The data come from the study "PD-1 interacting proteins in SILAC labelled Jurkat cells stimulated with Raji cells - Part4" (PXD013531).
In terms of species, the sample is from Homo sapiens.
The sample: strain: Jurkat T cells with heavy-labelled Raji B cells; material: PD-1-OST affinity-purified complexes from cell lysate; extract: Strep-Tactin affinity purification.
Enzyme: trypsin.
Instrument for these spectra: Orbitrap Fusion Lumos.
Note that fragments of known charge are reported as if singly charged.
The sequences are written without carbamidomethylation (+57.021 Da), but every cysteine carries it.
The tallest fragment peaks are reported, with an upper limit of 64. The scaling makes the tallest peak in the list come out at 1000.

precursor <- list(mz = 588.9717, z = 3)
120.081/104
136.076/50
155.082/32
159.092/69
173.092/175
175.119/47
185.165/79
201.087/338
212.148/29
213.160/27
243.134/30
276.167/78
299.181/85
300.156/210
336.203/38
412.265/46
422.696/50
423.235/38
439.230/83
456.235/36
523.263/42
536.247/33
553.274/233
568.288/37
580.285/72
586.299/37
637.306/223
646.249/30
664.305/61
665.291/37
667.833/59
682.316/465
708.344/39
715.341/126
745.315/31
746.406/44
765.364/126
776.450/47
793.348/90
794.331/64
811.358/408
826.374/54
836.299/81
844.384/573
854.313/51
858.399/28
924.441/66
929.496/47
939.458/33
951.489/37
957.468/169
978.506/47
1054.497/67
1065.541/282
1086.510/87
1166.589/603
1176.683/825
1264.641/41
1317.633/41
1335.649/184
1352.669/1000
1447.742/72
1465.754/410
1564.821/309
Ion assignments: 212.148 [y2+] | 299.181 [y3+] | 412.265 [y4+] | 776.450 [y7+] | 978.506 [y9+] | 1065.541 [y10+] | 1166.589 [y11+] | 1352.669 [y12+] | 1465.754 [y13+] | 1564.821 [y14+] | 201.087 [b2+] | 300.156 [b3+] | 667.833 [y12-H2O++] | 1447.742 [y13-H2O+] | 173.092 [a2+] | 185.165 [VI-CO internal] | 213.160 [VI internal] | 159.092 [W immonium]
Call: AEVIWTSSDHQVLSGK(+8.01) 0.99
Elemental formula: C71[13C]6H121N19[15N]2O26 | Calculated mass: 1763.8934 Da | Precursor error: -0.1 ppm | Intensity explained: 43% | Source protein: Programmed cell death 1 ligand 1 (CD274, Q9NZQ7) | Residues: 163-178 | Neutral mass: 1763.893 Da